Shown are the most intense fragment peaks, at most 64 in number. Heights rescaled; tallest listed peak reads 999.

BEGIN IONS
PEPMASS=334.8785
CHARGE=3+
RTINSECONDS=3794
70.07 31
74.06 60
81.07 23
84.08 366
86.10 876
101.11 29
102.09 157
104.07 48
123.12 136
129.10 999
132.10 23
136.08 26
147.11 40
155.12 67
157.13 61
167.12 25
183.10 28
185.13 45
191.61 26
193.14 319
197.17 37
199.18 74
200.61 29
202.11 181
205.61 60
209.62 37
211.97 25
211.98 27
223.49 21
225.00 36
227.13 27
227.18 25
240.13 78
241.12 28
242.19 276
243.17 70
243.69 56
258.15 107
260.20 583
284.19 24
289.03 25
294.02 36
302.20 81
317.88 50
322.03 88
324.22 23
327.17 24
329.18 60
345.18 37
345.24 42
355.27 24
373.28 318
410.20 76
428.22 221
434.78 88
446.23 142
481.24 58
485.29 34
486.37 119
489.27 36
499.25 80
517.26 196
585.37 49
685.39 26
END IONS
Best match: KESTAIIKL (prob. 99%)
Modifications: none
Molecular formula: C45H83N11O14
Calculated monoisotopic mass: 1001.6121 Da
Error: +1.6 ppm
Backbone bonds with an ion: 7 of 8
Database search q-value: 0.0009
Protein: Ras-related GTP-binding protein D (RRAGD, Q9NQL2)
Residues: 313-321
Taxon: Homo sapiens
Order taken from the database: K1-E2
Matched peaks: Imm-T = 74.06 | Imm-K-NH3 = 84.08 | Imm-L/I = 86.10 | a1 = 101.11 | y1 = 132.10 | internal AI-CO = 157.13 | internal AI = 185.13 | internal II-CO = 199.18 | internal II = 227.18 | b2-H2O = 240.13 | b2-NH3 = 241.12 | y2-H2O = 242.19 | y2-NH3 = 243.17 | y4++ = 243.69 | b2 = 258.15 | y2 = 260.20 | b3-H2O = 327.17 | b3 = 345.18 | y3-H2O = 355.27 | y3 = 373.28 | b4-H2O = 428.22 | b4 = 446.23 | y4 = 486.37 | a5 = 489.27 | b5-H2O = 499.25 | b5 = 517.26

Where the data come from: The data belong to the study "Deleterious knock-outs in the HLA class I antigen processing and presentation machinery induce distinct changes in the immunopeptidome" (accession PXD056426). Organism of origin: Homo sapiens. Experimental condition: strain: HAP1; material: cultured cells; extract: HLA class I immunopeptides (W6/32 immunoprecipitation). Peptides analyzed as is, no protease digest. Peptides were fragmented with HCD and the spectra were recorded on Q Exactive HF.